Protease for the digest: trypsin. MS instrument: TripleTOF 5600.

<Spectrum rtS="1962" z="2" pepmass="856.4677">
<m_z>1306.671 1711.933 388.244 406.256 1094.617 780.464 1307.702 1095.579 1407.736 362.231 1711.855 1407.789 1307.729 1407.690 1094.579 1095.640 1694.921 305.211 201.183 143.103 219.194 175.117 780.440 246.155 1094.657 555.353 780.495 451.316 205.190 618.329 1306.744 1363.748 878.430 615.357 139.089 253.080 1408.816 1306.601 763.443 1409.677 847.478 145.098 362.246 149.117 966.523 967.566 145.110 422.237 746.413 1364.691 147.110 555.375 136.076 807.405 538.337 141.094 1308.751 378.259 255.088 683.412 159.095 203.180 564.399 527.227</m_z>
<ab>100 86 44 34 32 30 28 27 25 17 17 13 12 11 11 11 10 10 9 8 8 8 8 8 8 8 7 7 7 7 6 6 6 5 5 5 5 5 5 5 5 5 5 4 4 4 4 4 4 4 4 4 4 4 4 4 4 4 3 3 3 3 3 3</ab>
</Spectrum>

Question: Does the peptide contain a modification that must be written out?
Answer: Yes, this peptide carries an iTRAQ 8-plex tag on the N-terminus.

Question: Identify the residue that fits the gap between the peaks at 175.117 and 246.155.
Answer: A residue mass of 71.037, that of alanine (A), matches the observed gap of 71.038.

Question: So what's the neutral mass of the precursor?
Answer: Result 1710.921 Da; calc: (m/z − 1.00728) × 2.

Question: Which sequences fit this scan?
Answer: [iTRAQ8plex]-TPDGAWPGAPVLAR, probability 99%

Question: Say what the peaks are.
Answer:
ion	m/z
y1	175.117
y2	246.155
whole tag	305.211
a1	378.259
b1	406.256
int. PGAPV	422.237
y5-NH3	538.337
y5	555.353
b3	618.329
y7	683.412
y8-NH3	763.443
y8	780.464
p-H2O(2+)	847.478
y9	966.523
y11	1094.617
y13	1306.671
p	1711.933

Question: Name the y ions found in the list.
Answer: y1, y2, y5, y7, y8, y9, y11 and y13.

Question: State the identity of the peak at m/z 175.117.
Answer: The signal at m/z 175.117 corresponds to y1, namely the last residue (R), charge 1+.

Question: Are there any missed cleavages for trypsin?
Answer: No site was missed.